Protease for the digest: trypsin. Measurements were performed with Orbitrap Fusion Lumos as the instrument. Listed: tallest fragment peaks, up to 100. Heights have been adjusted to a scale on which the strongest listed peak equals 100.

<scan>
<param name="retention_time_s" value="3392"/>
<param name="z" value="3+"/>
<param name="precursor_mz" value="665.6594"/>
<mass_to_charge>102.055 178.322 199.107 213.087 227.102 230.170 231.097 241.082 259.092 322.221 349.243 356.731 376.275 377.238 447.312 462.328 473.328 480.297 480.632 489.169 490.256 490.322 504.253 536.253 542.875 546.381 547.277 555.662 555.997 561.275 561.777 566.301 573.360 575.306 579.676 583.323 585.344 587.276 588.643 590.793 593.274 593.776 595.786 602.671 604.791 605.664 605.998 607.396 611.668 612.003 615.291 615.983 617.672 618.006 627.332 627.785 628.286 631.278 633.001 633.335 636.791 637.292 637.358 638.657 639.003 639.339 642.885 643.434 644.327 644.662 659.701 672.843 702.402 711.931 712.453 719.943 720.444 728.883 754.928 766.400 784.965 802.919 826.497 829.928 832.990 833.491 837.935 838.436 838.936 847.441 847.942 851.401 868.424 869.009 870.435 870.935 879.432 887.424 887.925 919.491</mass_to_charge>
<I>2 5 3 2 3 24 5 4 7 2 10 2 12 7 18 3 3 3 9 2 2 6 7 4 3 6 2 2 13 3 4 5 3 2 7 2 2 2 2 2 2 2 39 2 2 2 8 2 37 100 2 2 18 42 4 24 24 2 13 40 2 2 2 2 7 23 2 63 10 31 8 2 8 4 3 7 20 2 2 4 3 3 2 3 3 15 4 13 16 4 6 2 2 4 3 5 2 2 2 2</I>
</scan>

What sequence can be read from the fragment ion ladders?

Precursor m/z = 665.6594, charge = 3+, neutral mass = 1993.956 Da.

y ladder (C-terminus first), start = water + proton (19.018):
y1 376.275: +357.257 = K(+229.16)
y2 447.312: +71.037 = A
y3 546.381: +99.069 = V
y4 643.434: +97.053 = P
Last y ion to MH+: 1351.53 = an unread stretch

b ions, from the N-terminus, starting at a proton (1.007):
b1 377.238: +376.231 = F with the terminal +229.16
b2 490.322: +113.084 = L/I
b3 637.358: +147.036 = M(+15.99)
b4 766.400: +129.042 = E

b 766.400 plus y 643.434 differs from the neutral mass plus two protons by 586.14 = an unread stretch

Reading, N- to C-terminus: (+229.16)-FLM(+15.99)E<586.14>PVAK(+229.16) (unresolved stretches are given as masses). Read L as L or I.

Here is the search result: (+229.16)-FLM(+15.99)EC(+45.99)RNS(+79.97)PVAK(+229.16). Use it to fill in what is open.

C(+45.99)RNS(+79.97) accounts for the 586.14 gap (calc. 586.139).
The whole peptide comes to 1993.959 Da, against 1993.956 measured.

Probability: 99%
Peaks accounted for:
| m/z | ion |
|---|---|
| 643.434 | y4 |
| 628.286 | b8-H3PO4++ M+1 |
| 627.785 | b8-H3PO4++ |
| 230.170 | tag ion |
| 447.312 | y2 |
| 633.001 | p-H3PO4+++ |
| 376.275 | y1 |
| 349.243 | a1 |
| 644.327 | p-CH4SO+++ |
| 702.402 | b4-CH4SO |
| 377.238 | b1 |
| 490.322 | b2 |
| 546.381 | y3 |
| 566.301 | y8-H3PO4++ |
| 766.400 | b4 |
| 536.253 | b6++ |
| 573.360 | b3-CH4SO |
| 712.453 | y5-H3PO4 |
| 462.328 | a2 |
| 826.497 | y6-H3PO4 |
| 593.776 | b7++ M+1 |
| 593.274 | b7++ |
| 102.055 | immonium E |
| 322.221 | y4++ |
| 851.401 | b5-CH4SO |
| 615.291 | y8++ |
| 356.731 | y5-H3PO4++ |
| 637.358 | b3 |